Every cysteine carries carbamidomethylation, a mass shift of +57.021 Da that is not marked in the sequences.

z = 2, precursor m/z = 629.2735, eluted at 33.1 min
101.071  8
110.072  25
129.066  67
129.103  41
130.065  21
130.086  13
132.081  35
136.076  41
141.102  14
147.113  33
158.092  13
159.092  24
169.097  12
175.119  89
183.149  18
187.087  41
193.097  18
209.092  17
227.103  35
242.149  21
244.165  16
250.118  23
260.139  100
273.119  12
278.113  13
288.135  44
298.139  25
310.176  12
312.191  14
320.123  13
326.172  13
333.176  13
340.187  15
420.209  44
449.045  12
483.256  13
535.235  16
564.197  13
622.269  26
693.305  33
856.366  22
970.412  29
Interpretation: TWNYASDSGEK, probability 0.99
Chemical formula: C54H76N14O21 | Error: +1.2 ppm | Share of listed intensity explained: 43% | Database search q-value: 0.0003 | From protein: Ceruloplasmin (CP, F6PQ46) | Observed mass: 1256.532 Da | Order not fixed by the main ion series: T1-W2, G9-E10
Assignments:
129.103: y1-H2O
130.086: y1-NH3
136.076: Imm-Y
147.113: y1
159.092: Imm-W
260.139: a2
288.135: b2
333.176: y3
420.209: y4
535.235: y5
622.269: y6
693.305: y7
856.366: y8
970.412: y9

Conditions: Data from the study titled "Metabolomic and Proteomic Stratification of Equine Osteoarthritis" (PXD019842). Source species: Equus caballus. Sample details: material: synovial fluid; extract: ProteoMiner depleted. Digestion: trypsin. Instrument used: Q Exactive.